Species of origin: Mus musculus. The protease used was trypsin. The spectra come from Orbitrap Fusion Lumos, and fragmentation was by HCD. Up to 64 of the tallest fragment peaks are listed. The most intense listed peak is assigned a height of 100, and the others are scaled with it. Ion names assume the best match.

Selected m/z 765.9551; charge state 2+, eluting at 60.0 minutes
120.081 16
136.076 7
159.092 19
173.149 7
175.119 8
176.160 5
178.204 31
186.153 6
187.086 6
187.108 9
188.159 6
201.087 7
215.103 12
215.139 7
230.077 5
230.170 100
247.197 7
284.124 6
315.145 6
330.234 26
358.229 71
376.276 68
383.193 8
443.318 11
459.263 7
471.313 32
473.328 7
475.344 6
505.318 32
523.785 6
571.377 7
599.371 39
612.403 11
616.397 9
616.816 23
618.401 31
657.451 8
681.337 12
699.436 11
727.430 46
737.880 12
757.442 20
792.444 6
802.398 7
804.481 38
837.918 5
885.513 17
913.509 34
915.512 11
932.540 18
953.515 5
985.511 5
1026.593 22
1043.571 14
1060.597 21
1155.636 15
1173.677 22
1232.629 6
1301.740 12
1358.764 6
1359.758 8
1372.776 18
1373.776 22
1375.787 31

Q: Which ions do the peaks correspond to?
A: 376.276: y1, 505.318: y2, 618.401: y3, 804.481: y4, 932.540: y5, 1060.597: y6, 1173.677: y7, 358.229: b1, 471.313: b2, 599.371: b3, 727.430: b4, 913.509: b5, 1026.593: b6, 1155.636: b7, 915.512: y5-NH3, 1043.571: y6-NH3, 330.234: a1, 443.318: a2, 571.377: a3, 699.436: a4, 885.513: a5, 757.442: precursor-NH3 2+, 315.145: int(QW), 159.092: W immonium, 230.170: tag ion

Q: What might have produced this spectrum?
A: (+229.16)-QIQQWIEK(+229.16)
ID confidence: firm, 99%